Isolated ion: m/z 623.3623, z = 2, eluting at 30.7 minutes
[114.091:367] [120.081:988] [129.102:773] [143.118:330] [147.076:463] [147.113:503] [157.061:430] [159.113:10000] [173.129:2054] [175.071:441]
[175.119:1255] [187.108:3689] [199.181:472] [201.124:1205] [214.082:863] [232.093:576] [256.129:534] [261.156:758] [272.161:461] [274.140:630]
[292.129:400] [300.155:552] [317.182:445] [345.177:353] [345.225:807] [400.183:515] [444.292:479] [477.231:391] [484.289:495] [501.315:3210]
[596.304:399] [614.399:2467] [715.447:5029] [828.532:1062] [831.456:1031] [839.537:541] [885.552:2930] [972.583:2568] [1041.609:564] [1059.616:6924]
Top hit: SVSSGLTIGVGIR
P(correct): 0.99
Monoisotopic mass: 1244.7089 Da | Measured neutral mass: 1244.710 Da
Peak identities:
[114.091:367](none) [120.081:988](none) [129.102:773](none) [143.118:330](none) [147.076:463](int. SS-CO) [147.113:503](none) [157.061:430](int. SS-H2O) [159.113:10000](a2) [173.129:2054](none) [175.071:441](int. SS)
[175.119:1255](y1) [187.108:3689](b2) [199.181:472](none) [201.124:1205](none) [214.082:863](int. SSG-H2O) [232.093:576](int. SSG) [256.129:534](b3-H2O) [261.156:758](none) [272.161:461](int. GLT) [274.140:630](b3)
[292.129:400](none) [300.155:552](none) [317.182:445](none) [345.177:353](int. SSGL) [345.225:807](y3) [400.183:515](b5-H2O) [444.292:479](y4) [477.231:391](none) [484.289:495](y5-NH3) [501.315:3210](y5)
[596.304:399](none) [614.399:2467](y6) [715.447:5029](y7) [828.532:1062](y8) [831.456:1031](none) [839.537:541](none) [885.552:2930](y9) [972.583:2568](y10) [1041.609:564](y11-H2O) [1059.616:6924](y11)

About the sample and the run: The protease here was trypsin. The mass spectrometer used for acquisition was Q Exactive.